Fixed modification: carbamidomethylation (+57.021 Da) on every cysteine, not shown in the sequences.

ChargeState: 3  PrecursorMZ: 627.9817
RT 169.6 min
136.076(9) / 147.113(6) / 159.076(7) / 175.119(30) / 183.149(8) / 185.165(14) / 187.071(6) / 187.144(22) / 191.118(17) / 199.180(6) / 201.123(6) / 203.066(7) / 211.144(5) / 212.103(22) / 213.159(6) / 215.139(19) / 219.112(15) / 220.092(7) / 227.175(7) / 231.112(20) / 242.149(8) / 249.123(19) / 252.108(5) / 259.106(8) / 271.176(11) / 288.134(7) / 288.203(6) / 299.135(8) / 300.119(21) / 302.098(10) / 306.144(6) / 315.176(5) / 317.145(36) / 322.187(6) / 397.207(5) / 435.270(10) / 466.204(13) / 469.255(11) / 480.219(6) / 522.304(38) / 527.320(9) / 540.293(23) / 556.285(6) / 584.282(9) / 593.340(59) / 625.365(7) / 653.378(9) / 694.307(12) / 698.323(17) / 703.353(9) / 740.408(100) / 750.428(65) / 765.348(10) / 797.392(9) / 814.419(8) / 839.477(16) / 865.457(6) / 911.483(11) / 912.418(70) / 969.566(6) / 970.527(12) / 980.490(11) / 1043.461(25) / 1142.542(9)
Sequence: FAVEHNVDMVFASFIR (confidence 0.99)
Modifications: none
Theoretical neutral mass: 1880.9243 Da
Intensity explained: 48%
Source protein: Pyruvate kinase (A0A3Q0KH21)
Location: 243-258
Taxon: Schistosoma mansoni
Neutral mass: 1880.923 Da
Residues whose order the peaks leave open: F1-A2, V3-H5
Matched peaks: {"740.408": "y6", "912.418": "b8", "593.340": "y5", "522.304": "y4", "175.119": "y1", "1043.461": "b9", "191.118": "a2", "698.323": "b6", "839.477": "y7", "219.112": "b2", "466.204": "internal-HNVD", "271.176": "y2-NH3", "435.270": "y3", "797.392": "b7", "584.282": "b5", "288.134": "internal-FAS-H2O", "159.076": "internal-AS", "556.285": "a5", "306.144": "internal-FAS", "288.203": "y2", "480.219": "internal-VEHN", "252.108": "internal-HN"}

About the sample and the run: Organism(s): Schistosoma mansoni. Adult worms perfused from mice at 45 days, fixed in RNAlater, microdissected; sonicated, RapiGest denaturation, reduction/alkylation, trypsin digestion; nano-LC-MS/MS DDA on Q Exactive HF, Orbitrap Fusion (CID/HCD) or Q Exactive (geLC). Sample conditions: material: male head; time: adult, 45 days after mouse infection; sex: male. Digestion of the proteins employed trypsin.